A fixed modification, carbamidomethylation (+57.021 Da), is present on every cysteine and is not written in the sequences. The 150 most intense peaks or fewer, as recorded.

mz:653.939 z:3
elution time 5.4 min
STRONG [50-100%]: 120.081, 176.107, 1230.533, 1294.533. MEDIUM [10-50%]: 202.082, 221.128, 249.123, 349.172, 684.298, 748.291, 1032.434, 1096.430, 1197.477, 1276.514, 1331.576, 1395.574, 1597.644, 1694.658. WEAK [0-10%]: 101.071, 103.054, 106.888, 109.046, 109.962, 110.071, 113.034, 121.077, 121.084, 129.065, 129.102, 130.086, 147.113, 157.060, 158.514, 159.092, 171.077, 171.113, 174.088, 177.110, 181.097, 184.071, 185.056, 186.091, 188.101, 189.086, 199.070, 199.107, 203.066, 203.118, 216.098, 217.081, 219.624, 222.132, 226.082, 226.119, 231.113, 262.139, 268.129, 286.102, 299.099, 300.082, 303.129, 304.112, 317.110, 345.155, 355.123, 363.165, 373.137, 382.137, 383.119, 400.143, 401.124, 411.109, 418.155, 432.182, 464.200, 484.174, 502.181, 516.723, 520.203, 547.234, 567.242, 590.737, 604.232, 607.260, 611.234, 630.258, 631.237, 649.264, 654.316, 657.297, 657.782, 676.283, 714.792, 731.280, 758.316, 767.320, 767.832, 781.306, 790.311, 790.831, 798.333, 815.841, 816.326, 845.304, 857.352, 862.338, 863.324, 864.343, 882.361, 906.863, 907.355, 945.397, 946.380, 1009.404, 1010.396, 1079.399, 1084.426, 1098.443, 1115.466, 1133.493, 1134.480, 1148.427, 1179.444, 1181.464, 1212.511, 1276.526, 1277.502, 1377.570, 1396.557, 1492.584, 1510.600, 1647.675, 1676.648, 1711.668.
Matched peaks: {"110.071": "imm. H", "120.081": "imm. F", "121.084": "imm. F M+1", "129.102": "y1-H2O", "130.086": "y1-NH3", "147.113": "y1", "171.077": "int TS-H2O", "171.113": "int TP-CO", "174.088": "int NS-CO", "181.097": "int TP-H2O", "184.071": "int NS-H2O", "185.056": "int SD-H2O", "188.101": "int TN-CO", "189.086": "int TS", "199.070": "int DT-H2O", "199.107": "int TP", "202.082": "int NS", "203.066": "int SD", "216.098": "int TN", "217.081": "int DT", "221.128": "a2", "222.132": "a2 M+1", "231.113": "b2-H2O", "249.123": "b2", "262.139": "y2", "286.102": "int SDT-H2O", "299.099": "int NSD-H2O", "303.129": "int TNS", "304.112": "int SDT", "317.110": "int NSD", "345.155": "b3-H2O", "349.172": "y3", "363.165": "b3", "418.155": "int TNSD", "432.182": "b4-H2O", "464.200": "y4", "547.234": "y5-CH4SO", "590.737": "y10-NH3++", "611.234": "y5", "684.298": "y6-CH4SO", "748.291": "y6", "790.311": "y14-H2O++", "798.333": "y7-CH4SO", "845.304": "y7-NH3", "862.338": "y7", "906.863": "y16++", "1009.404": "y8", "1032.434": "y9-CH4SO", "1079.399": "y9-NH3", "1096.430": "y9", "1197.477": "y10", "1212.511": "b11", "1230.533": "y11-CH4SO", "1276.526": "y11-H2O", "1294.533": "y11", "1331.576": "b12-H2O", "1377.570": "y12-H2O", "1395.574": "y12", "1492.584": "y13-H2O", "1510.600": "y13", "1597.644": "y14", "1647.675": "y15-CH4SO", "1694.658": "y15-NH3", "1711.668": "y15"}
Putative IDs: {"FTNSDTPTSFNHM[+15.9949]DSDK": 0.99}
Molecular formula: C81H118N22O33S
Monoisotopic mass: 1958.7952 Da
Explained intensity: 74%
Backbone bonds with an ion: 16 of 16
Neutral mass: 1958.795 Da

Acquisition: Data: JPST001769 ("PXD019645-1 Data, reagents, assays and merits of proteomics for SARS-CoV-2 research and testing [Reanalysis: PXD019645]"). The protease here was trypsin. The mass spectrometer was Orbitrap Fusion Lumos.